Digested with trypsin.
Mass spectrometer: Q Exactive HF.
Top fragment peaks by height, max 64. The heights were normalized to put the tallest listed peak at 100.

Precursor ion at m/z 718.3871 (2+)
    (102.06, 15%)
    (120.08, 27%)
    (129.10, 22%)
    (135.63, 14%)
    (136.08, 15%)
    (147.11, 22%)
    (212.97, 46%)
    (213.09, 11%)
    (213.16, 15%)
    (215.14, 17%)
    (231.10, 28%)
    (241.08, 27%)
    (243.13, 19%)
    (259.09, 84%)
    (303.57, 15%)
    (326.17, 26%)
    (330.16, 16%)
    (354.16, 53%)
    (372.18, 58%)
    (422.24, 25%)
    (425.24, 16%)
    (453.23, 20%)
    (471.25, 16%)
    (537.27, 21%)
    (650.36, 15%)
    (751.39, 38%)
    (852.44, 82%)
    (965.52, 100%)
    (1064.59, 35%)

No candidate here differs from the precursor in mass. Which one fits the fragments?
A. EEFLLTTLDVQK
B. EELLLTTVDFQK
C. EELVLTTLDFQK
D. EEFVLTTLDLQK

C, peptide EELVLTTLDFQK.

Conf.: 99%
Interpreted peaks:
965.52  y(8)
259.09  b(2)
852.44  y(7)
372.18  b(3)
354.16  b(3)-H2O
751.39  y(6)
1064.59  y(9)
231.10  a(2)
120.08  imm F
241.08  b(2)-H2O
422.24  y(3)
129.10  y(1)-H2O
147.11  y(1)
537.27  y(4)
453.23  b(4)-H2O
243.13  int. EL
215.14  int. LT
471.25  b(4)
213.16  int. LV
102.06  a(1)
650.36  y(5)